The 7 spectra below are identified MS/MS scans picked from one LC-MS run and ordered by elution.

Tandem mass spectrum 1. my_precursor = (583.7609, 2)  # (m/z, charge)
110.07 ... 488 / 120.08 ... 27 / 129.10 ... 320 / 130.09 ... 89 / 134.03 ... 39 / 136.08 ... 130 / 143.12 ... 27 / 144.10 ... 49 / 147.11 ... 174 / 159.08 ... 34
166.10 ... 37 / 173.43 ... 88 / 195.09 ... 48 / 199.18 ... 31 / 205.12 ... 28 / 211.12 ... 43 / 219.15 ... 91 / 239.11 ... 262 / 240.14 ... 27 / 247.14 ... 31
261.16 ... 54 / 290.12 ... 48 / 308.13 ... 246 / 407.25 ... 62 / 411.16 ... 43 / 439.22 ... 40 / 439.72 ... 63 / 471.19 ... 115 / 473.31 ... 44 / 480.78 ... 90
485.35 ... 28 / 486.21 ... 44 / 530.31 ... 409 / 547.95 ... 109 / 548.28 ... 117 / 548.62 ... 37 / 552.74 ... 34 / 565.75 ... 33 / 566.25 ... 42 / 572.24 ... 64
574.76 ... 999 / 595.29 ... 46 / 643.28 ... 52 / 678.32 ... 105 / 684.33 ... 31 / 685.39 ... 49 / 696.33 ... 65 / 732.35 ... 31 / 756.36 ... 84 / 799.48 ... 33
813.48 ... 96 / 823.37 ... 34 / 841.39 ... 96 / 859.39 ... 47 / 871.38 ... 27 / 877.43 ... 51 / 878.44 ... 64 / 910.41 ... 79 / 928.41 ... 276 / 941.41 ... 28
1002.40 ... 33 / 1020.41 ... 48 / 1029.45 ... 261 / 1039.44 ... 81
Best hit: HTGDLATYC[+58.0055]K (90%)
Source protein: Glyoxylate carboligase (ABID13_002831, A0AA41K554) | Precursor neutral mass: 1165.507 Da
Ions assigned: precursor-H2O++ at 574.76; H immonium at 110.07; y_1-H2O+ at 129.10; y_8+ at 928.41; b_2+ at 239.11; y_9+ at 1029.45; y_2+ at 308.13; y_1+ at 147.11; Y immonium at 136.08; y_3+ at 471.19; b_7-H2O+ at 678.32; b_8-H2O+ at 841.39; y_1-NH3+ at 130.09; y_6+ at 756.36; y_8-H2O+ at 910.41; b_7+ at 696.33; y_4+ at 572.24; y_5+ at 643.28; b_9+ at 1020.41; y_2-H2O+ at 290.12; b_8+ at 859.39; b_6+ at 595.29; b_4+ at 411.16; a_2+ at 211.12; internal TG at 159.08; b_9-H2O+ at 1002.40; y_7+ at 871.38

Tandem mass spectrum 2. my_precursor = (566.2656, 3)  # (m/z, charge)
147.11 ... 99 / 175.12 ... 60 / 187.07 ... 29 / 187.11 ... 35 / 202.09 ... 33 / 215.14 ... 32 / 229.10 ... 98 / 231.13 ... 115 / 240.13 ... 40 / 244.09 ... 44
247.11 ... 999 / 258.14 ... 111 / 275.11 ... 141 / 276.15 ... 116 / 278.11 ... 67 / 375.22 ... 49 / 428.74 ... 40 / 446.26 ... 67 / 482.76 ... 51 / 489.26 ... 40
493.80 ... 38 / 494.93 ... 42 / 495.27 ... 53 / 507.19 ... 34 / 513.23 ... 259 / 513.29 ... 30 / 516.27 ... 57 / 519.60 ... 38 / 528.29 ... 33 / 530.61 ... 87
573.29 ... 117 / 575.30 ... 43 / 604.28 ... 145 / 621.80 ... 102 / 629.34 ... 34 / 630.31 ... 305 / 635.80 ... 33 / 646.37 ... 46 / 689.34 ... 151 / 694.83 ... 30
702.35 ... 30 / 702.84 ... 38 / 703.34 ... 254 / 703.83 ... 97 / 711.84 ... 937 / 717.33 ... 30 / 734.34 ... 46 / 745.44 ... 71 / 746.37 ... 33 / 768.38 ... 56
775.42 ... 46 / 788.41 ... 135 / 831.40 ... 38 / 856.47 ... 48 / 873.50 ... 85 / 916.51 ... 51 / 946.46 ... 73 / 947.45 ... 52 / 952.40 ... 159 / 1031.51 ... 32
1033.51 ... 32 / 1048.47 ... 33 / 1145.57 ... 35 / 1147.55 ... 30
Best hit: C[+58.0055]IYNNDKVNEAVEK (90%)
Precursor neutral mass: 1695.775 Da
Ions assigned: a_2+ at 247.11; y_12++ at 711.84; y_11++ at 630.31; y_6+ at 689.34; b_2+ at 275.11; y_7+ at 788.41; y_10++ at 573.29; y_2+ at 276.15; y_2-H2O+ at 258.14; y_11-NH3++ at 621.80; y_1+ at 147.11; y_4+ at 446.26; internal YN at 278.11; y_9++ at 516.27; y_13++ at 768.38; y_8+ at 916.51; y_3+ at 375.22; internal NE at 244.09; y_5+ at 575.30; y_12-H2O++ at 702.84; y_10+ at 1145.57; internal YNND at 507.19

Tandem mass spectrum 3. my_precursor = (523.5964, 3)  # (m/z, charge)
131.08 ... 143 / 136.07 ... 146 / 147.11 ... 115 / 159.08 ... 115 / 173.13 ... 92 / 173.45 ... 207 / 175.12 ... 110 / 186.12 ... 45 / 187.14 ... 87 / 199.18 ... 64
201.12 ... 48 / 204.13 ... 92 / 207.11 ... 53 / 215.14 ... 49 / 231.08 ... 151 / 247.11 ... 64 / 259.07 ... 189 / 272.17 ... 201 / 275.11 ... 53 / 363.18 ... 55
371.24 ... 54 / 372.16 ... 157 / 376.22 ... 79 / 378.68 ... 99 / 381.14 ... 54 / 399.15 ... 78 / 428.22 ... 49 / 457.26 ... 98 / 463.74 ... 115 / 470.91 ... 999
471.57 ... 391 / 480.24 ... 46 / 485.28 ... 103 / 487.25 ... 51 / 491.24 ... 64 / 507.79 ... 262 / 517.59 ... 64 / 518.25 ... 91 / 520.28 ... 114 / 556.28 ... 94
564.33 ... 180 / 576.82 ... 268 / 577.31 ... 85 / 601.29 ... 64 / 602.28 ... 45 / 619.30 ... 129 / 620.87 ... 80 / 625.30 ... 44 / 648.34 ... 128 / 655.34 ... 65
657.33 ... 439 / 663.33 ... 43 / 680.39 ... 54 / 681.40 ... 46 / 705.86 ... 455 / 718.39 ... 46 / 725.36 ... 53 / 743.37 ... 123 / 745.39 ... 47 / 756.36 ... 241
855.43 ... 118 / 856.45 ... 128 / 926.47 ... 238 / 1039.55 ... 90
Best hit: GTPC[+58.0055]LIAVHQDATGK (90%)
Precursor neutral mass: 1567.767 Da
Ions assigned: y_13+++ at 470.91; y_13++ at 705.86; y_12++ at 657.33; y_11++ at 576.82; y_7+ at 756.36; y_9+ at 926.47; internal PC[+58.0055]L at 372.16; a_2+ at 131.08; y_6+ at 619.30; y_8+ at 855.43; y_1+ at 147.11; y_9++ at 463.74; b_2+ at 159.08; y_10++ at 520.28; y_7++ at 378.68; internal PC[+58.0055]LIA at 556.28; y_2+ at 204.13; y_10+ at 1039.55; y_4+ at 376.22; internal PC[+58.0055]LIAV at 655.34; precursor-H2O+++ at 517.59; y_6-H2O+ at 601.29; y_5+ at 491.24; y_8++ at 428.22; y_6-NH3+ at 602.28; y_2-H2O+ at 186.12; b_6-H2O+ at 625.30

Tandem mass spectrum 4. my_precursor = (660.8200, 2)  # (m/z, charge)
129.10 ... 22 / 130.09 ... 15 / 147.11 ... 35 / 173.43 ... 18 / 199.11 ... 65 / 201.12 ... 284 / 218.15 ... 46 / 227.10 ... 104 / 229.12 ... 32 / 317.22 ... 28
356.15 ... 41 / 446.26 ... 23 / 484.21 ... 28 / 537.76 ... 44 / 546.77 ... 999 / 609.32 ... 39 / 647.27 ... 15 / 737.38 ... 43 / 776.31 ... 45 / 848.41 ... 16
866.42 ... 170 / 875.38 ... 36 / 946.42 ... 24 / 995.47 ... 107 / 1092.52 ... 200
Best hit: DIPEEQYEVAK (99%)
Monoisotopic mass: 1319.6245 Da | Precursor mass error: +0.7 ppm | Share of listed intensity explained: 98% | Source protein: ATP-dependent 6-phosphofructokinase (pfkA, A0ABV1D8I4) | Precursor neutral mass: 1319.625 Da | Residues the ladder does not order: D1-I2
Ions assigned: y_9++ at 546.77; a_2+ at 201.12; y_9+ at 1092.52; y_7+ at 866.42; y_8+ at 995.47; internal PE at 227.10; internal PE-CO at 199.11; y_2+ at 218.15; internal PEEQYE at 776.31; y_9-H2O++ at 537.76; y_6+ at 737.38; internal PEE at 356.15; y_5+ at 609.32; b_7+ at 875.38; y_1+ at 147.11; b_2+ at 229.12; internal PEEQ at 484.21; y_3+ at 317.22; y_4+ at 446.26; y_1-H2O+ at 129.10; y_7-H2O+ at 848.41; y_1-NH3+ at 130.09; internal PEEQY at 647.27

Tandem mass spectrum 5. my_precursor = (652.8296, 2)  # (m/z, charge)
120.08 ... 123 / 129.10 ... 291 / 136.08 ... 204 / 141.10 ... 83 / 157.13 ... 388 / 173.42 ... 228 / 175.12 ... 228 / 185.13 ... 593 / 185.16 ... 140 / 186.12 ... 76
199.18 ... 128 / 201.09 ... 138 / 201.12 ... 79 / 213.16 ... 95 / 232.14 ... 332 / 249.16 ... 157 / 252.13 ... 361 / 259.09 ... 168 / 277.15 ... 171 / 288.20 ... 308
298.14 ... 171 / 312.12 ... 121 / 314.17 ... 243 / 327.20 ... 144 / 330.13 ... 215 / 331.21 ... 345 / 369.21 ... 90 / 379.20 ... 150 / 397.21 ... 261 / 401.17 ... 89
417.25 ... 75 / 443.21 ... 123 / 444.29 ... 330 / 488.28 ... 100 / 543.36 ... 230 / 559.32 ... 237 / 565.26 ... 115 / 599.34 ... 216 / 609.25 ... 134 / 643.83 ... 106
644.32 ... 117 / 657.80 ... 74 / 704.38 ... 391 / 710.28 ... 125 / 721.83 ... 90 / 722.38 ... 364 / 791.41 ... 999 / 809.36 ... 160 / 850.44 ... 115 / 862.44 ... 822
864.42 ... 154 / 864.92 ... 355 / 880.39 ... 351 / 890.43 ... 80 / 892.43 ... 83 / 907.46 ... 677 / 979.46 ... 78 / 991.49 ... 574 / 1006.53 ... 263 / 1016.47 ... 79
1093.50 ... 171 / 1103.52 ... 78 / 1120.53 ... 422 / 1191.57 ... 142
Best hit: LAEEASC[+58.0055]VIVGR (90%)
Source protein: Cytidylate kinase (ABID13_001356, A0A3E2VH82) | Precursor neutral mass: 1303.645 Da
Ions assigned: y_7+ at 791.41; y_8+ at 862.44; b_2+ at 185.13; y_9+ at 991.49; y_10+ at 1120.53; y_6+ at 704.38; a_2+ at 157.13; y_3+ at 331.21; y_2+ at 232.14; y_4+ at 444.29; b_3+ at 314.17; y_5+ at 543.36; y_1+ at 175.12; internal AEE at 330.13; internal EE at 259.09; y_11+ at 1191.57; internal VI-CO at 185.16; internal AE at 201.09; b_4+ at 443.21; internal AEE-H2O at 312.12; precursor-H2O++ M+1 at 644.32; precursor-H2O++ at 643.83; internal VI at 213.16; internal AEEA at 401.17

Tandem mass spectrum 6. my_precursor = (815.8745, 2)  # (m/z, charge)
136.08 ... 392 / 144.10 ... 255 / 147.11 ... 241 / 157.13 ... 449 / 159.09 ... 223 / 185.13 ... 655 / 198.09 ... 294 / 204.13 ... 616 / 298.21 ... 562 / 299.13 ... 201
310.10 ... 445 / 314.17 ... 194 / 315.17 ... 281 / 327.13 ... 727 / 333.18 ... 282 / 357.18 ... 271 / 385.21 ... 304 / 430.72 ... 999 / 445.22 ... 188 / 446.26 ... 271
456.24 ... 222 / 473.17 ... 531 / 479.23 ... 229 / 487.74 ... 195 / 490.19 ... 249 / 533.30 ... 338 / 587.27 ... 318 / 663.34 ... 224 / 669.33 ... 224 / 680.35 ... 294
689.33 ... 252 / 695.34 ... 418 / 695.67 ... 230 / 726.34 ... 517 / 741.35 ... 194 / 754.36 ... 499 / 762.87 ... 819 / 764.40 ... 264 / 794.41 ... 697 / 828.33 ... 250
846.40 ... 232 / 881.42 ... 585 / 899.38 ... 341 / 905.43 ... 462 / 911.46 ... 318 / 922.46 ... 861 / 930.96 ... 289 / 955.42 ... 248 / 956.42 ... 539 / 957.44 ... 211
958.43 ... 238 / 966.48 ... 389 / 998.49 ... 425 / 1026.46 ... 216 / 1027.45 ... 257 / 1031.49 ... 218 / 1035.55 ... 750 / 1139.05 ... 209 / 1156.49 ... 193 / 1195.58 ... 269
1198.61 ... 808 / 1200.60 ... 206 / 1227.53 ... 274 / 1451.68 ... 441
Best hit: [Acetyl]-M[Oxidation]NEYLQNFSLEGK (99%)
Monoisotopic mass: 1629.7345 Da | Precursor mass error: -0.0 ppm | Share of listed intensity explained: 27% | Precursor neutral mass: 1629.734 Da | Residues the ladder does not order: M1-E3
Ions assigned: y_8+ at 922.46; y_10+ at 1198.61; y_9+ at 1035.55; y_7+ at 794.41; y_2+ at 204.13; y_8-NH3+ at 905.43; Y immonium at 136.08; y_5+ at 533.30; y_6+ at 680.35; y_3+ at 333.18; y_3-H2O+ at 315.17; y_4+ at 446.26; y_1+ at 147.11; y_6-NH3+ at 663.34

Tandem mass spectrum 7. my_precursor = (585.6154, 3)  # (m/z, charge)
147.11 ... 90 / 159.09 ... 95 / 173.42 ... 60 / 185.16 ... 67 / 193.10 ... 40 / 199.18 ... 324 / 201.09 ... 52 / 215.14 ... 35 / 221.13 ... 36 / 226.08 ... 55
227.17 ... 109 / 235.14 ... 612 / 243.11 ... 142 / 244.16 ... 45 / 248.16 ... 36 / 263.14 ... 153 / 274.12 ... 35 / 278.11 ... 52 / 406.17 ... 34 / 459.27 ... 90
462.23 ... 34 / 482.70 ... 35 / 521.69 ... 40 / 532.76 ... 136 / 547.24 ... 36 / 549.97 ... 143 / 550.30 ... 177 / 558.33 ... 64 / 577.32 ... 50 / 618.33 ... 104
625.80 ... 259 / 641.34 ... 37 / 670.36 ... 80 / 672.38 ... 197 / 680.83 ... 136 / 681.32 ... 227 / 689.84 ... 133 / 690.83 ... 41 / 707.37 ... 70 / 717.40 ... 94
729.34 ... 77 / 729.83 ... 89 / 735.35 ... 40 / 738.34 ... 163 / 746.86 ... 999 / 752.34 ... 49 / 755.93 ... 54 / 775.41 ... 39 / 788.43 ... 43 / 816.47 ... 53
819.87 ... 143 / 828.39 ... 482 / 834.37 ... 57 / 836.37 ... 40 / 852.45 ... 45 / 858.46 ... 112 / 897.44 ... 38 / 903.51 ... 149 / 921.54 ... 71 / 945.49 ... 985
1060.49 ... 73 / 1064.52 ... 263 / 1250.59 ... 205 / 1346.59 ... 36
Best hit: VYNQWC[+58.0055]SVVRWEK (90%)
Precursor neutral mass: 1753.824 Da
Ions assigned: y_11++ at 746.86; a_2+ at 235.14; y_12++ at 828.39; y_8+ at 1064.52; y_9++ at 625.80; y_10-NH3++ at 681.32; y_9+ at 1250.59; y_11-NH3++ at 738.34; b_2+ at 263.14; y_7+ at 903.51; y_12-NH3++ at 819.87; internal NQ at 243.11; y_8++ at 532.76; y_10-H2O++ at 680.83; y_10++ at 689.84; y_4+ at 618.33; W immonium at 159.09; y_5+ at 717.40; y_1+ at 147.11; y_6+ at 816.47; internal YN at 278.11; internal YNQ at 406.17; y_3+ at 462.23
Looks chimeric with: LISWNVNGLR/2 at m/z 586.33, with b_2+ at 227.17; y_4+ at 459.27; y_5+ at 558.33; y_6+ at 672.38; y_7+ at 858.46; y_8+ at 945.49

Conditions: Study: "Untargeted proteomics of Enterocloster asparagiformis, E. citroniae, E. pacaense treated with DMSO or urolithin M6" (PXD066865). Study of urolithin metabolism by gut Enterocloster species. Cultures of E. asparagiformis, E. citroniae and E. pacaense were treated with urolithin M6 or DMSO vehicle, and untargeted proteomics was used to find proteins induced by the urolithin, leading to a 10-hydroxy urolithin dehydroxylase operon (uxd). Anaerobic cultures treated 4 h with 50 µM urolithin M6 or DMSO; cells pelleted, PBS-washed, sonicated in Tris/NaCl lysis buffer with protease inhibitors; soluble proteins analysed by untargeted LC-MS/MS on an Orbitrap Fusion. For digestion, trypsin was used. Spectra from Orbitrap Fusion.